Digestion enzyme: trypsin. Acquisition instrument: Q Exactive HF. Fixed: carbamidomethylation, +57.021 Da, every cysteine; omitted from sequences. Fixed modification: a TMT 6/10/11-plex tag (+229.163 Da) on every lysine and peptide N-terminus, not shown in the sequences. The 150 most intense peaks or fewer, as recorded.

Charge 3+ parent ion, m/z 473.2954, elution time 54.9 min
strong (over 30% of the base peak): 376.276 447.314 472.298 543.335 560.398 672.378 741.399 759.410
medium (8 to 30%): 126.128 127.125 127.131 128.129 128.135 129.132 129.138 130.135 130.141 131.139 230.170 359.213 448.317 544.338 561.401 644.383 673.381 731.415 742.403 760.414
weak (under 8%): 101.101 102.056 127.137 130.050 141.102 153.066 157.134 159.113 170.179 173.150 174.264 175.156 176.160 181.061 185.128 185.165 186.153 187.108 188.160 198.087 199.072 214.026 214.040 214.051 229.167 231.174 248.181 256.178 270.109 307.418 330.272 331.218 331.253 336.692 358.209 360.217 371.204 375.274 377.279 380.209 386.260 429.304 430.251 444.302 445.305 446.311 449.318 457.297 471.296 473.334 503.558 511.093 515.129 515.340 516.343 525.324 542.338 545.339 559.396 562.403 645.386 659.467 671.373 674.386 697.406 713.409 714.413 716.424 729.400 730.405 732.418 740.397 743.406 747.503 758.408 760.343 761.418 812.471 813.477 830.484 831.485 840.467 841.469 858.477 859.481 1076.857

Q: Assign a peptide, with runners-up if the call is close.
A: ELAESVIAK
Match confidence: 99%

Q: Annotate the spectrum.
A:
102.056: imm. E
126.128: reporter
127.125: reporter
127.131: reporter
127.137: reporter
128.129: reporter
128.135: reporter
129.132: reporter
129.138: reporter
130.135: reporter
130.141: reporter
131.139: reporter
157.134: int(LA-28)
159.113: int(SV-28)
185.128: int(LA)
187.108: int(SV)
230.170: intact tag
231.174: intact tag isotope
331.218: a1
359.213: b1
360.217: b1 isotope
376.276: y1
377.279: y1 isotope
429.304: y2-18
444.302: a2
445.305: a2 isotope
447.314: y2
448.317: y2 isotope
449.318: y2 2nd isotope
515.340: a3
516.343: a3 isotope
525.324: b3-18
543.335: b3
544.338: b3 isotope
545.339: b3 2nd isotope
560.398: y3
561.401: y3 isotope
562.403: y3 2nd isotope
644.383: a4
645.386: a4 isotope
659.467: y4
672.378: b4
673.381: b4 isotope
674.386: b4 2nd isotope
731.415: a5
732.418: a5 isotope
741.399: b5-18
742.403: b5-18 isotope
743.406: b5-18 2nd isotope
759.410: b5
760.414: b5 isotope
761.418: b5 2nd isotope
830.484: a6
831.485: a6 isotope
840.467: b6-18
841.469: b6-18 isotope
858.477: b6
859.481: b6 isotope

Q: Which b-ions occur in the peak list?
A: b1, b3, b4, b5 and b6.

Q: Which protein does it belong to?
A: Titin (Ttn, A2ASS6), residues 19681 to 19689.

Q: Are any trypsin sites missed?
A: Zero missed sites.